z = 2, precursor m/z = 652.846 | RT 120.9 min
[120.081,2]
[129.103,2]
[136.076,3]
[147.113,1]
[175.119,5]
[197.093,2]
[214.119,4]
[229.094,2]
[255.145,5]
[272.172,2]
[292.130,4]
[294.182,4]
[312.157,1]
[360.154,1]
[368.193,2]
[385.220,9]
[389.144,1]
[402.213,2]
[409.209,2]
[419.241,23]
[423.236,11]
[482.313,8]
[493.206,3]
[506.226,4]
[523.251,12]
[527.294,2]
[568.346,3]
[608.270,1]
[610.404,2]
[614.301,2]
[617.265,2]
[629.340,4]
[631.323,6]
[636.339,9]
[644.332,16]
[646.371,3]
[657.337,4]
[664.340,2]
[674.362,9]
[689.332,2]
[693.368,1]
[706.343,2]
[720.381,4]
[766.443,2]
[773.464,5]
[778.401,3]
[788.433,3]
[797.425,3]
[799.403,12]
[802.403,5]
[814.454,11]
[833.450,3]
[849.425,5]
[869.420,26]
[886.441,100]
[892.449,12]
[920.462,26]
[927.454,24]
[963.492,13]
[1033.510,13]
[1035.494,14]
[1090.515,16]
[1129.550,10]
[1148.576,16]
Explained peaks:
- y1 +R, 175.119
- y2 +P, 272.172
- y3 +F, 419.241
- y5 +PD, 631.323
- y7 +AF, 849.425
- y8 +A, 920.462
- y9 +D, 1035.494
- y10 +L, 1148.576
- b3 +RLD, 385.220
- b5 +AA, 527.294
- b6 +F, 674.362
- b8 +PD, 886.441
- b9 +F, 1033.510
- y2-NH3, 255.145
- y3-NH3, 402.213
- b3-NH3, 368.193
- b6-NH3, 657.337
- b8-NH3, 869.420
- a6, 646.371
- precursor-NH3++, 644.332
- internal FPD, 360.154
- imm. F, 120.081
Call: RLDAAFPDFPR (confidence 99%)
Modifications: none | Monoisotopic mass: 1303.6673 Da | Matched intensity: 57% | Bonds covered: 9 of 10 | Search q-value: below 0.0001 | Protein: Corepressor complex CRC230 (BN1205_106750, A0A0F7V117) | Observed mass: 1303.677 Da | Order not shown by the fragments: P7-D8

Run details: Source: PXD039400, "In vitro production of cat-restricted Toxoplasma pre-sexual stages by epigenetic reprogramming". Organisms in this study: Homo sapiens and Toxoplasma gondii RH. Sample details: strain: RH AP2XII-1 mAID / AP2XI-2 mAID; material: infected human foreskin fibroblast cells; genotype: AP2XII-1 and AP2XI-2 conditional double knockdown (auxin-inducible degron); treatment: indole-3-acetic acid (AP2 depletion); time: 48 h; medium: DMEM with 10% fetal bovine serum. Enzyme: trypsin. Acquired on Q Exactive HF.